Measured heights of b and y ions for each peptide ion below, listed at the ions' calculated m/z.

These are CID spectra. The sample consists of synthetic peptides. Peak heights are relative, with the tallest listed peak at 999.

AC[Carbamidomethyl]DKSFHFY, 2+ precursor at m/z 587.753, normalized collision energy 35
<846.356, 999> b7, <497.216, 979> b8^2, <423.682, 654> b7^2, <329.150, 542> y2, <943.431, 293> y7
<700.309, 223> y5, <828.404, 203> y6, <466.208, 195> y3, <552.234, 177> y8^2, <232.075, 139> b2
<347.102, 116> b3, <709.297, 98> b6, <993.425, 78> b8, <182.081, 73> y1, <475.197, 72> b4
<414.706, 57> y6^2, <613.277, 49> y4, <472.219, 48> y7^2, <562.229, 48> b5, <355.152, 10> b6^2
<238.102, 6> b4^2, <1103.462, 6> y8, <307.142, 4> y4^2

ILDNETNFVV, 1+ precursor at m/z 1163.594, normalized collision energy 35
<1046.515, 999> b9, <947.447, 553> b8, <800.378, 158> b7, <686.336, 79> b6, <585.288, 49> b5
<822.399, 20> y7, <579.314, 14> y5, <937.426, 13> y8, <456.245, 11> b4, <708.356, 7> y6
<1050.510, 3> y9, <342.202, 2> b3, <478.266, 1> y4, <364.223, 1> y3

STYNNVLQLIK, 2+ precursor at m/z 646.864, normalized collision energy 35
<552.824, 999> y9^2, <1146.615, 821> b10, <614.424, 691> y5, <501.340, 434> y4, <941.578, 366> y8
<373.281, 273> y3, <827.535, 254> y7, <1104.641, 230> y9, <713.492, 173> y6, <679.305, 159> b6
<1033.531, 150> b9, <260.197, 132> y2, <920.447, 131> b8, <792.389, 93> b7, <580.236, 84> b5
<466.193, 70> b4, <603.348, 46> y10^2, <189.087, 17> b2, <352.150, 14> b3, <471.293, 6> y8^2
<414.271, 4> y7^2, <357.250, 3> y6^2, <1205.689, 2> y10

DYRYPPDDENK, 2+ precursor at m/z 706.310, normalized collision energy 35
<648.796, 999> y10^2, <907.394, 174> b7, <1022.421, 126> b8, <505.225, 117> y4, <1151.464, 105> b9
<814.358, 90> y7, <598.262, 81> b4, <435.199, 57> b3, <261.156, 52> y2, <977.421, 48> y8
<792.367, 45> b6, <1265.507, 42> b10, <390.198, 41> y3, <695.315, 27> b5, <567.265, 20> y9^2
<717.305, 18> y6, <633.257, 8> b10^2, <620.252, 8> y5, <576.236, 7> b9^2, <1133.522, 6> y9
<279.098, 4> b2, <511.714, 4> b8^2, <489.214, 3> y8^2, <348.161, 2> b5^2, <359.156, 2> y6^2
<396.687, 1> b6^2, <454.201, 1> b7^2

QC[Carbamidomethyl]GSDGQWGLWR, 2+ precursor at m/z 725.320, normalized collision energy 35
<531.304, 999> y4, <902.463, 998> y7, <717.383, 755> y5, <361.198, 490> y2, <1017.490, 209> y8
<1161.544, 206> y10, <474.282, 161> y3, <548.177, 124> b5, <581.275, 102> y10^2, <845.442, 94> y6
<1089.442, 68> b10, <661.291, 62> y11^2, <1104.522, 55> y9, <605.198, 55> b6, <919.336, 48> b8
<1275.521, 38> b11, <289.096, 22> b2, <509.249, 21> y8^2, <346.118, 16> b3, <1321.574, 13> y11
<433.150, 10> b4, <552.765, 7> y9^2, <976.358, 5> b9, <423.224, 2> y6^2, <733.257, 2> b7

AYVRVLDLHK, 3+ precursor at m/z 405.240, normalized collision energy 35
<490.277, 999> b4, <490.306, 999> y8^2, <571.838, 98> y9^2, <235.108, 83> b2, <512.283, 53> y4
<440.772, 40> y7^2, <397.256, 32> y3, <351.719, 25> b6^2, <534.303, 20> b9^2, <199.132, 18> y3^2
<589.346, 16> b5, <817.457, 12> b7, <295.176, 10> b5^2, <625.367, 9> y5, <245.642, 8> b4^2
<313.187, 7> y5^2, <334.176, 5> b3, <256.645, 5> y4^2, <147.113, 5> y1, <284.172, 4> y2
<930.541, 3> b8, <362.721, 3> y6^2, <724.435, 2> y6, <702.430, 2> b6, <409.232, 1> b7^2

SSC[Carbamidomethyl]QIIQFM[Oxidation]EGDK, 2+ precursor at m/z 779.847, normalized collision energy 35
<983.450, 999> y8, <870.366, 979> y7, <576.245, 609> b5, <692.815, 540> y11^2, <742.308, 532> y6
<689.329, 428> b6, <1096.534, 296> y9, <595.239, 253> y5, <817.387, 211> b7, <1111.491, 180> b9
<448.204, 161> y4, <463.161, 154> b4, <964.456, 142> b8, <1412.582, 91> b12, <1240.534, 88> b10
<1224.593, 82> y10, <319.161, 73> y3, <736.331, 61> y12^2, <1297.555, 30> b11, <335.102, 20> b3
<1384.624, 17> y11, <492.229, 17> y8^2, <612.800, 11> y10^2, <262.140, 11> y2

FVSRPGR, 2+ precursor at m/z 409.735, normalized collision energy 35
<329.193, 999> y3, <490.277, 673> b4, <572.326, 524> y5, <247.144, 457> b2, <175.119, 430> y1
<286.667, 350> y5^2, <644.352, 261> b6, <336.201, 235> y6^2, <485.294, 148> y4, <334.176, 130> b3
<245.642, 88> b4^2, <294.169, 83> b5^2, <243.151, 68> y4^2, <671.395, 42> y6, <232.140, 32> y2
<587.330, 30> b5

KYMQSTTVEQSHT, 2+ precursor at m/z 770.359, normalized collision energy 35
<710.830, 999> b12^2, <739.344, 607> b6, <601.258, 463> y5, <700.326, 233> y6, <344.156, 128> y3
<423.206, 125> b3, <472.215, 108> y4, <706.312, 107> y12^2, <257.124, 93> y2, <638.297, 75> b5
<551.265, 74> b4, <292.166, 66> b2, <624.780, 55> y11^2, <642.300, 36> b11^2, <559.260, 22> y10^2
<495.230, 8> y9^2, <401.190, 7> y7^2, <370.176, 4> b6^2, <451.714, 2> y8^2, <470.234, 1> b8^2

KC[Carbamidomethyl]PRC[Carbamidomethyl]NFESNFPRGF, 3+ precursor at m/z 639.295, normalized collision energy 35
<814.375, 999> y13^2, <894.391, 750> y14^2, <824.405, 147> y7, <476.262, 114> y4, <546.739, 87> b8^2
<737.373, 74> y6, <590.255, 71> b9^2, <623.330, 56> y5, <953.448, 46> y8, <720.811, 37> b11^2
<542.287, 27> b4, <816.360, 25> b6, <289.133, 24> b2, <482.218, 24> b7^2, <477.227, 22> y8^2
<607.783, 22> y10^2, <875.899, 17> b14^2, <769.337, 14> b12^2, <765.849, 12> y12^2, <312.169, 12> y5^2
<379.209, 11> y3, <1092.471, 9> b8, <1100.516, 8> y9, <847.388, 6> b13^2, <963.429, 6> b7
<408.684, 5> b6^2, <386.186, 5> b3, <687.798, 5> y11^2, <647.277, 5> b10^2, <223.108, 4> y2
<351.662, 4> b5^2, <1374.590, 4> y11, <702.317, 4> b5, <369.190, 3> y6^2, <238.634, 2> y4^2
<1214.559, 2> y10, <1293.546, 1> b10, <1179.503, 1> b9, <1440.615, 1> b11

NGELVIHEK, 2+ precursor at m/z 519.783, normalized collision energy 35
<738.451, 999> y6, <625.367, 740> y5, <301.114, 499> b3, <526.298, 361> y4, <413.214, 334> y3
<414.198, 299> b4, <462.761, 271> y8^2, <626.351, 217> b6, <763.410, 206> b7, <276.155, 157> y2
<867.493, 140> y7, <172.072, 126> b2, <892.452, 120> b8, <369.729, 89> y6^2, <434.250, 67> y7^2
<513.267, 64> b5, <924.515, 38> y8, <446.730, 25> b8^2, <382.208, 8> b7^2, <313.187, 7> y5^2
<147.113, 5> y1